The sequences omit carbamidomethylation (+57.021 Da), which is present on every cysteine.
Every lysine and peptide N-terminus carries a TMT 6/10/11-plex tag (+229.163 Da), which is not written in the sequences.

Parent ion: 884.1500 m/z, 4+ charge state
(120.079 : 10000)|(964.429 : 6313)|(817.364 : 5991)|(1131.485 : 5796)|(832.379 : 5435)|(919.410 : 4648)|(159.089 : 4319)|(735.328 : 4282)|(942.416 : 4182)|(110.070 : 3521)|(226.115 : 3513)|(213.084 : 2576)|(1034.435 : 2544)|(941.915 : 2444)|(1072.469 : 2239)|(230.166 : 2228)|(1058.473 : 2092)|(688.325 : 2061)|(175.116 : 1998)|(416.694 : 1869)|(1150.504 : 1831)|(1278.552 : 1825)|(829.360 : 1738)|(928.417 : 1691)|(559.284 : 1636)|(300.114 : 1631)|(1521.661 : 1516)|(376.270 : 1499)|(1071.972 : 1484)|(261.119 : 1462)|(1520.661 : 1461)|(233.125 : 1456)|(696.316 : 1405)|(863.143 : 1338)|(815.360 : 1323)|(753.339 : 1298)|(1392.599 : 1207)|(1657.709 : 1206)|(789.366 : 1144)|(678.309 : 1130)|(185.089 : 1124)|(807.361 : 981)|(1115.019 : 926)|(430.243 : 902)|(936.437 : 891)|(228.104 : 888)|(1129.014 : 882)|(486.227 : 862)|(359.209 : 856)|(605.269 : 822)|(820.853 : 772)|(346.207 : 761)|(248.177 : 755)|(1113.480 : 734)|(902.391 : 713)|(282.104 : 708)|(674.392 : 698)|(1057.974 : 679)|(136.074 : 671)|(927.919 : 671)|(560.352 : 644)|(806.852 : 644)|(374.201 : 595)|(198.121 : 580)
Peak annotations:
* 175.116 = y1 +R
* 226.115 = y3 2+ +FE
* 678.309 = y6 +GTS(-18.01)
* 735.328 = y7 +G
* 832.379 = y8 +P
* 416.694 = y8 2+
* 919.410 = y9 +S
* 1034.435 = y10 +D
* 1131.485 = y11 +P
* 1278.552 = y12 +F
* 696.316 = y13 2+ +I
* 359.209 = b1 +E
* 430.243 = b2 +A
* 559.284 = b3 +E
* 688.325 = b4 +E
* 817.364 = b5 +E
* 964.429 = b6 +F
* 1150.504 = b7 +W
* 1392.599 = b9 +QN
* 1520.661 = b10 +Q
* 1657.709 = b11 +H
* 829.360 = b11 2+
* 941.915 = b13 2+ +PQ
* 1071.972 = b15 2+ +PY
* 815.360 = y8-NH3
* 902.391 = y9-NH3
* 1113.480 = y11-H2O
* 820.853 = b11-NH3 2+
* 789.366 = a5
* 936.437 = a6
* 185.089 = int. SP
* 213.084 = int. PD
* 233.125 = int. PY-CO
* 261.119 = int. PY
* 282.104 = int. PDS-H2O
* 300.114 = int. PDS
* 374.201 = int. PYI
* 486.227 = int. PQPY
* 110.070 = H immonium
* 120.079 = F immonium
* 136.074 = Y immonium
* 159.089 = W immonium
* 230.166 = cleaved tag
* 942.416 = b13 2+ iso1
* 1072.469 = b15 2+ iso1
* 1521.661 = b10 iso1
Top candidate: EAEEEFWQNQHPQPYIFPDSPGGTS(-18.01)FER
Conf.: low
Close rivals: EAEEEFWQNQHPQPYIFPDSPGGT(-18.01)SFER, very low; EAEEEFWQNQHPQPYIFPDSPGGTSFE(-18.01)R, very low
From protein: NADH dehydrogenase [ubiquinone] 1 beta subcomplex subunit 9 (Ndufb9, Q9CQJ8)
Neutral mass: 3532.571 Da

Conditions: The sample derives from Mus musculus. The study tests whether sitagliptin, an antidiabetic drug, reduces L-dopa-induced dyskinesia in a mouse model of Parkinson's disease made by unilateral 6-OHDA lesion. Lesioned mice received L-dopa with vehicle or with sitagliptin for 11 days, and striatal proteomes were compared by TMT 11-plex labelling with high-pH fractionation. Recorded for this sample: run type: fraction series; material: striatum; mixed conditions: vehicle + L-dopa and sitagliptin + L-dopa; fraction: fraction 05. The sample was digested using trypsin. Which instrument and fragmentation? Orbitrap Exploris 240 and HCD.